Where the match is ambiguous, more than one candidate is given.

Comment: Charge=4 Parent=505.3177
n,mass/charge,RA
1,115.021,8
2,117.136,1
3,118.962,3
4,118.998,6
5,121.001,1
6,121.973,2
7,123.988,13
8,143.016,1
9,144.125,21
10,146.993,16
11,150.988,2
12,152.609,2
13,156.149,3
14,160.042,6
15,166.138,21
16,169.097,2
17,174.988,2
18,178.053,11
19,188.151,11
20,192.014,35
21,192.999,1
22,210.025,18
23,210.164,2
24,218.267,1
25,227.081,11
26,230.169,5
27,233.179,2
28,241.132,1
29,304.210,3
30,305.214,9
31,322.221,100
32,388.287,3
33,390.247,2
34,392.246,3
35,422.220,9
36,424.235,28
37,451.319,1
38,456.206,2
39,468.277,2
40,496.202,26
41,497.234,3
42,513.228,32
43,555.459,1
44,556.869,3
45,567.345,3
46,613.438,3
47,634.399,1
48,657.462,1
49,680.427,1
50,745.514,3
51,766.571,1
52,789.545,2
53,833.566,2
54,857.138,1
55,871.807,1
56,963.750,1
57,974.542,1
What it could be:
1. (tmtpro)-YVLK(tmtpro)PATEGK(tmtpro) - 0.90
Elemental formula: C75[13C]21H159N15[15N]6O24
Error: +1.2 ppm
Backbone bonds with an ion: 5 of 9
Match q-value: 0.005
Protein: ATPase family AAA domain-containing protein 3A (Atad3a, Q3KRE0)
Species: Rattus norvegicus
Precursor neutral mass: 2017.242 Da
Order not shown by the fragments: P5-G9
Peaks accounted for:
305.214,tag ion
451.319,y_1
468.277,b_1
556.869,b_4 2+
567.345,b_2
680.427,b_3

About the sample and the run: The biological source of the sample is Rattus norvegicus. The proteins were cleaved with trypsin. The experiment used Orbitrap Exploris 480 as its mass spectrometer. These are deconvoluted peaks, so an ion of higher charge, the precursor included, can appear at its 1+ m/z.